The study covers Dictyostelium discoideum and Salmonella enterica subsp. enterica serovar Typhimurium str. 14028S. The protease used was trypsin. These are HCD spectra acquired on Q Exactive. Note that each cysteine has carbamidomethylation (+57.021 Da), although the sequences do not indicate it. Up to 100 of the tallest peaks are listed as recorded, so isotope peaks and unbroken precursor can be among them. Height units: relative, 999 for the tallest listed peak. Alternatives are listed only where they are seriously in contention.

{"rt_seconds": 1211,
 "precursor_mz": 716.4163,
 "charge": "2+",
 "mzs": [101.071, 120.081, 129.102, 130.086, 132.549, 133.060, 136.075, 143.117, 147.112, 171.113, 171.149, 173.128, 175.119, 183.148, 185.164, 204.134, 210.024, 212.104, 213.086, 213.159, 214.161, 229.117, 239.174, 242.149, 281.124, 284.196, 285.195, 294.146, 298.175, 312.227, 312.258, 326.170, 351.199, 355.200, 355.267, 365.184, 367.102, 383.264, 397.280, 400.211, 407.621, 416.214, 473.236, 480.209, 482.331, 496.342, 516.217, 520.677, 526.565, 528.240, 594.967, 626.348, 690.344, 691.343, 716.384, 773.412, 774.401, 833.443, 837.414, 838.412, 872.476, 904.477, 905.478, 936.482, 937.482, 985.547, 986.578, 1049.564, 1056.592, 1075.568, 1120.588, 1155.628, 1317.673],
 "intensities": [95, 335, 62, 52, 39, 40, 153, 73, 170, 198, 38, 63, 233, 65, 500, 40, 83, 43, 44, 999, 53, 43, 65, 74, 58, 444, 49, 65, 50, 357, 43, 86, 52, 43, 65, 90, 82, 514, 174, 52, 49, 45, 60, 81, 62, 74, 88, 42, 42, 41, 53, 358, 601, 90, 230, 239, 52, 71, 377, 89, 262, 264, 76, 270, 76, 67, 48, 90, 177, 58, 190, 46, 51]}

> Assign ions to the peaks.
[(147.112, "y1"), (294.146, "y2"), (365.184, "y3"), (480.209, "y4"), (690.344, "y6"), (837.414, "y7"), (936.482, "y8"), (1049.564, "y9"), (213.159, "b2"), (312.227, "b3"), (383.264, "b4"), (496.342, "b5"), (129.102, "y1-H2O"), (130.086, "y1-NH3"), (416.214, "y4-CH4SO"), (626.348, "y6-CH4SO"), (773.412, "y7-CH4SO"), (185.164, "a2"), (355.267, "a4"), (143.117, "int VA-CO"), (171.113, "int VA"), (229.117, "int LN[+0.9840]"), (284.196, "int LVA"), (326.170, "int PLN[+0.9840]"), (397.280, "int LVAI"), (473.236, "int FPLN[+0.9840]"), (120.081, "immonium F"), (214.161, "b2 iso1"), (691.343, "y6 iso1"), (838.412, "y7 iso1"), (937.482, "y8 iso1")]

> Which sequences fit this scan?
- VLVAIVFPLN[+0.9840]AM[+15.9949]K - 99%

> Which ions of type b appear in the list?
b2, b3, b4 and b5.